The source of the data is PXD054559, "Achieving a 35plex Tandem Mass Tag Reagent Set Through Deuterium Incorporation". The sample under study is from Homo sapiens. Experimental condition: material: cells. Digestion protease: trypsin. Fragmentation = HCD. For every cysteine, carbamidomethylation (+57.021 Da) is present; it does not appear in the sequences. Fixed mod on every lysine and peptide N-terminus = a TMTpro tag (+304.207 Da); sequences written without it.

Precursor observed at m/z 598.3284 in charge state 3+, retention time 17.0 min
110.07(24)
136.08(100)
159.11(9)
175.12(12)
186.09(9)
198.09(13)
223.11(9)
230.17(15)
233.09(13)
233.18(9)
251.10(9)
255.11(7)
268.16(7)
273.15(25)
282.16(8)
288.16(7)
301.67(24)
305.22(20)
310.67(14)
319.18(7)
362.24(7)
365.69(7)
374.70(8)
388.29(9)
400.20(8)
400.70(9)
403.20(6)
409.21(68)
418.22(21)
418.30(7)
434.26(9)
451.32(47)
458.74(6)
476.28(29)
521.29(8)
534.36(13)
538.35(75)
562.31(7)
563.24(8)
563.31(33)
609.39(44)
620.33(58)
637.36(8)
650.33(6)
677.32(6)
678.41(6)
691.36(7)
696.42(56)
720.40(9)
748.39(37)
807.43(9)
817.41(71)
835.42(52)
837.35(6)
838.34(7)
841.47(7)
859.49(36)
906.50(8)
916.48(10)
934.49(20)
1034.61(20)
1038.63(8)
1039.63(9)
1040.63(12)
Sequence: GNSGQSVYSASK
Match confidence: 99%
Modifications: only the fixed ones
Calculated mass: 1791.9612 Da
Error: +1.2 ppm
Matched intensity: 63%
Cleavages seen: 11 of 11
Protein's organism: Homo sapiens
Order not fixed by the main ion series: none
Ion assignments:
imm(Y): 136.08
GQ internal: 186.09
YS-28 internal: 223.11
YS-18 internal: 233.09
YS internal: 251.10
whole tag: 305.22
b1: 362.24
y1: 451.32
b2: 476.28
y2: 538.35
b3: 563.31
y3: 609.39
b4: 620.33
y4-18: 678.41
y4: 696.42
a5: 720.40
b5: 748.39
a6: 807.43
b6-18: 817.41
b6: 835.42
y5-18: 841.47
y5: 859.49
a7: 906.50
b7-18: 916.48
b7: 934.49